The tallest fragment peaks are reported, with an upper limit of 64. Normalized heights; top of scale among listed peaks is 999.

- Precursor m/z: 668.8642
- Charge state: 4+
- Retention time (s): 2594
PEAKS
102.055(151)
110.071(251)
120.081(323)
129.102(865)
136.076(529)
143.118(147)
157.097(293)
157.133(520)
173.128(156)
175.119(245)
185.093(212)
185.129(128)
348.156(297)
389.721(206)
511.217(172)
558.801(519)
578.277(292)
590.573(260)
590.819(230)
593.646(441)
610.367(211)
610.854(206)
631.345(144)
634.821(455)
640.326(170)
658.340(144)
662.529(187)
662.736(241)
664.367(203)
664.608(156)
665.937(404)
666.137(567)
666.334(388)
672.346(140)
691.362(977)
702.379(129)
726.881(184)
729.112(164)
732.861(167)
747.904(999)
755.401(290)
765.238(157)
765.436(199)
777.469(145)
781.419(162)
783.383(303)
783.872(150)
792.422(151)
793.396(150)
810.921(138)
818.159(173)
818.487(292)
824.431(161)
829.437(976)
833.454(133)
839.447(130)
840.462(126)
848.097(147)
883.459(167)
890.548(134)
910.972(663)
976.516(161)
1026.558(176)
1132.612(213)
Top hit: IAEVRPDRLIC[+71.0371]DVLTEGVFGSRR
Conf.: 30%
Also possible: none of these 70%
Neutral mass: 2671.428 Da
Peak assignments: 175.119 y1; 389.721 y7^2+; 631.345 y16^3+; 590.573 y20^4+; 185.129 b2; 781.419 b7; 726.881 b12^2+; 976.516 b17^2+; 833.454 b22^3+; 157.133 a2; 664.367 precursor-18^4+; 664.608 precursor-17^4+; 102.055 imm(E); 120.081 imm(F); 590.819 y20^4+ isotope

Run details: Sample organism: Akkermansia muciniphila ATCC BAA-835. Recorded for this sample: strain: MucT (ATCC BAA-835); material: cells; medium: basal medium; treatment: vehicle control; time: 12 h. The digesting enzyme was trypsin. The instrument in this experiment was Orbitrap Exploris 480; ions were fragmented by HCD.